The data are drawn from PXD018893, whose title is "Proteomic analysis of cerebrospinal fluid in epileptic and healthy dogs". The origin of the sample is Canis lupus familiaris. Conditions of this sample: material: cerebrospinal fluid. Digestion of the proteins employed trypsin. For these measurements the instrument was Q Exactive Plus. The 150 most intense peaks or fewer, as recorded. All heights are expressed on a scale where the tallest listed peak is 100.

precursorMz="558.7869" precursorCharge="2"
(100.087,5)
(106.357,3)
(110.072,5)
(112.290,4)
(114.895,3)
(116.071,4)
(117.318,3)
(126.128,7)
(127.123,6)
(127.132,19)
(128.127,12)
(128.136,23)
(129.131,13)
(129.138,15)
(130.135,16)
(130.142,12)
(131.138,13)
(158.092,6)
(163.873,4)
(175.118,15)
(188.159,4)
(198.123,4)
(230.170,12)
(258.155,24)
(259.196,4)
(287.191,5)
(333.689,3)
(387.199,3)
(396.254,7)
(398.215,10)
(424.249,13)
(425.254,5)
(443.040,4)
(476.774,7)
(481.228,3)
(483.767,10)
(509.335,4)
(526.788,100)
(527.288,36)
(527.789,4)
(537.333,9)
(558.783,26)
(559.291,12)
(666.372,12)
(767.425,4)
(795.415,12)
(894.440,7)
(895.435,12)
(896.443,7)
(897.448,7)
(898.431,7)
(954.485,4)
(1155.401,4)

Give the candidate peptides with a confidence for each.
- [TMT6plex]-GHLEEM[Oxidation]R (secure, 99%)

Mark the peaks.
precursor-CH4SO++ (526.788) | precursor-CH4SO++ isotope (527.288) | precursor++ (558.783) | y2-CH4SO (258.155) | reporter ion (128.136) | reporter ion (127.132) | reporter ion (130.135) | y1 (175.118) | reporter ion (129.138) | reporter ion (129.131) | reporter ion (131.138) | b2 (424.249) | tag ion (230.170) | b4 (666.372) | reporter ion (130.142) | reporter ion (128.127) | b5 (795.415) | b5++ (398.215) | b3 (537.333) | reporter ion (126.128) | a2 (396.254) | y1-NH3 (158.092) | reporter ion (127.123) | b1 (287.191) | b2 isotope (425.254) | imm H (110.072) | precursor-CH4SO++ 2nd isotope (527.789) | a3 (509.335) | a5 (767.425) | a1 (259.196) | b4++ (333.689) | y3-CH4SO (387.199)

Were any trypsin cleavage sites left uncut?
No missed cleavages.

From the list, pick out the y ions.
y1.

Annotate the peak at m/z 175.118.
The peak at m/z 175.118 is assigned to y1, which represents the last residue (R), charge 1+.

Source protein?
Apolipoprotein E (APOE, P18649), residues 251 to 257 (other genes whose proteins hold it: 3).